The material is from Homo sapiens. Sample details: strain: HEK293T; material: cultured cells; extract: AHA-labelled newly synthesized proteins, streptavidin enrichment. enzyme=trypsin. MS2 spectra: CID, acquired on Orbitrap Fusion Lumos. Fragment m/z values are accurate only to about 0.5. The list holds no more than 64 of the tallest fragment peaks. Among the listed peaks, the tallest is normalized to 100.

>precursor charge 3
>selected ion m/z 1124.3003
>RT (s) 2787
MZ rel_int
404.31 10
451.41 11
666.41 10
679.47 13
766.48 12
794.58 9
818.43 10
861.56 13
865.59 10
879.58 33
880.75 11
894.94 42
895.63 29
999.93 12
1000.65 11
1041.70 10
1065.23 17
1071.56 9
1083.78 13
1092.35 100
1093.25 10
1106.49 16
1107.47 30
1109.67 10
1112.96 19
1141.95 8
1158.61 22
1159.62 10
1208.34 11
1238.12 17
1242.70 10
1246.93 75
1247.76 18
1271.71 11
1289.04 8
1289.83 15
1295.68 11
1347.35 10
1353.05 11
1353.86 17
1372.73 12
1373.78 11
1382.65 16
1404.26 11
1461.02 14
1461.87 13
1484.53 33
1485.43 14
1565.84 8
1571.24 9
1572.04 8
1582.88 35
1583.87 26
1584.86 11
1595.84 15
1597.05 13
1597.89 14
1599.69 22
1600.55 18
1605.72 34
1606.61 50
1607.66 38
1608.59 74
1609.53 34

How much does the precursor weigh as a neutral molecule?
3369.879 Da, where the mass equals 3 times (m/z − 1.00728).

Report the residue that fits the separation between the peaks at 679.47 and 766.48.
The observed gap, 87.01, agrees with the residue mass of serine (S), 87.03.

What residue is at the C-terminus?
Lysine, i.e. K.

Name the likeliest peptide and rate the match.
#1 [+304.2071]-VFQSLPHENK[+304.2071]PLTLSNYQTNK[+304.2071] [99%]

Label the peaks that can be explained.
b1	404.31
y1	451.41
y3	666.41
b3	679.47
b4	766.48
y4	794.58
b5-18	861.56
b5	879.58
b5 13C	880.75
b10^2+	894.94
b13-18^2+	1041.70
y13^2+	1065.23
y6	1071.56
b14^2+	1107.47
y7	1158.61
y7 13C	1159.62
b8	1242.70
y16^2+	1246.93
y8	1271.71
y9	1372.73
y9 13C	1373.78
b19^2+	1404.26
b20^2+	1461.02
y20^2+	1484.53
y11-17	1565.84
y11	1582.88
y11 13C	1583.87

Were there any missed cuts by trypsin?
Missed cleavages: none.